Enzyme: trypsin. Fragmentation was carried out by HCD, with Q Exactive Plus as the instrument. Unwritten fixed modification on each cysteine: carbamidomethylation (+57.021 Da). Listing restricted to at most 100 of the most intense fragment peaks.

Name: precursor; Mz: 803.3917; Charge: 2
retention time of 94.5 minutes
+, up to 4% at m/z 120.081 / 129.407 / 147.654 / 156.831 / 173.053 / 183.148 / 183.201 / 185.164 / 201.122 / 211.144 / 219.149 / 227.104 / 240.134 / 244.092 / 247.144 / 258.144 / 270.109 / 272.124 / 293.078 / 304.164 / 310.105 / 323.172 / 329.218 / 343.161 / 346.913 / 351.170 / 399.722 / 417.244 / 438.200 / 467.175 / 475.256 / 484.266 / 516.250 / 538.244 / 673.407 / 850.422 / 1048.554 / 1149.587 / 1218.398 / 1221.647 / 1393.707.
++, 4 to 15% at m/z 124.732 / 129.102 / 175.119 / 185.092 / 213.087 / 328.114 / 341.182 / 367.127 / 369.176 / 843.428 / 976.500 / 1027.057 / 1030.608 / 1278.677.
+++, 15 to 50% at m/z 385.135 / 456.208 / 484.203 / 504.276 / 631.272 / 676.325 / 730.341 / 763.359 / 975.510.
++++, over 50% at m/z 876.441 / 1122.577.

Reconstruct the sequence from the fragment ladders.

The precursor m/z of 803.3917 at charge 2+ translates to a neutral mass of 1604.769 Da.

Start at 19.018 (water plus a proton) and follow the y series from the C-terminus:
y1 175.119: +156.101 = R
y2 304.164: +129.045 = E
y3 417.244: +113.080 = L/I
y4 504.276: +87.032 = S
y6 676.325: +172.049 = a gap that fits D + G (order open)
y7 763.359: +87.034 = S
y8 876.441: +113.082 = L/I
y9 975.510: +99.069 = V
y10 1122.577: +147.067 = F
y11 1221.647: +99.070 = V
y12 1278.677: +57.030 = G
y13 1393.707: +115.030 = D
Interval from the last y ion to the full peptide (MH+): 212.07 = a gap that fits D + P (order open)

From a start of one proton (1.007), the b ions read from the N-terminal end:
b2 213.087: +212.080 = a gap that fits D + P (order open)
b3 328.114: +115.027 = D
b4 385.135: +57.021 = G
b5 484.203: +99.068 = V
b6 631.272: +147.069 = F
b7 730.341: +99.069 = V
b8 843.428: +113.087 = L/I

Putting the steps together: [212.080]DGVFVLS[172.049]SLER. This is not a full sequence. Each L may be isoleucine.

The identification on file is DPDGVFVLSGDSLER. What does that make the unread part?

DP weighs 212.080, for the gap of 212.080.
GD weighs 172.048, for the gap of 172.049.
Calculated mass 1604.768 Da; observed 1604.769 Da.

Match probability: 99%
Explained peaks:
120.08 → imm(F)
175.12 → y1
185.09 → a2
201.12 → internal LS
213.09 → b2
219.15 → internal VF-CO
240.13 → internal LSG-H2O
247.14 → internal VF
258.14 → internal LSG
270.11 → internal PDG
272.12 → internal DGV
304.16 → y2
310.11 → b3-H2O
328.11 → b3
367.13 → b4-H2O
369.18 → internal PDGV
385.14 → b4
417.24 → y3
456.21 → a5
484.20 → b5
504.28 → y4
631.27 → b6
676.33 → y6
730.34 → b7
763.36 → y7
843.43 → b8
876.44 → y8
975.51 → y9
1122.58 → y10
1221.65 → y11
1278.68 → y12
1393.71 → y13